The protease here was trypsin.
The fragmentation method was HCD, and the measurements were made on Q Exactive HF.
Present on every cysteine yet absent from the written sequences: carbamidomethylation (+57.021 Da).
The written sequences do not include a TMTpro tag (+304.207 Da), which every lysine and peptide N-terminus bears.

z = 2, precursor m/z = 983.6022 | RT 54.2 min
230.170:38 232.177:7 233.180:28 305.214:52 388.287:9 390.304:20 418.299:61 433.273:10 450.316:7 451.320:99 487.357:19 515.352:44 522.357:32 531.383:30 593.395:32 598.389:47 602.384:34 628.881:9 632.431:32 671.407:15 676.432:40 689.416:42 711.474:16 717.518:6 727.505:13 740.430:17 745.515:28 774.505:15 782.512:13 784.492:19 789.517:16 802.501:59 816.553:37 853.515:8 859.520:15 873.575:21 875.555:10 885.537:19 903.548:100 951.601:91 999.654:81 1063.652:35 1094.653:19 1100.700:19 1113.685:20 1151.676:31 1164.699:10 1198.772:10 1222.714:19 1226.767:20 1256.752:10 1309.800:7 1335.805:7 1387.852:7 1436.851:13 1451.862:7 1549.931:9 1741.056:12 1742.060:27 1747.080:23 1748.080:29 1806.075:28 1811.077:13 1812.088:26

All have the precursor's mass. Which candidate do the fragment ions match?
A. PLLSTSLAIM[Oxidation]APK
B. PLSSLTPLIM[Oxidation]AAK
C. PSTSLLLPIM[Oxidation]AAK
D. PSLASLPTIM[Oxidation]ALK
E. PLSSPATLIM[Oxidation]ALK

B, PLSSLTPLIM[Oxidation]AAK.

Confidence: almost certain
Fragment annotation:
y1: 451.320
y2: 522.357
y3: 593.395
y4: 740.430
y5: 853.515
y7: 1063.652
y8: 1164.699
b2: 515.352
b3: 602.384
b4: 689.416
b5: 802.501
b6: 903.548
b8: 1113.685
b9: 1226.767
y4-CH4SO: 676.432
y5-CH4SO: 789.517
y7-CH4SO: 999.654
y8-CH4SO: 1100.700
y11-CH4SO: 1387.852
b4-H2O: 671.407
b5-H2O: 784.492
b6-H2O: 885.537
b10-CH4SO: 1309.800
a2: 487.357
a5: 774.505
a6: 875.555
a9: 1198.772
p-CH4SO++: 951.601
intact tag: 305.214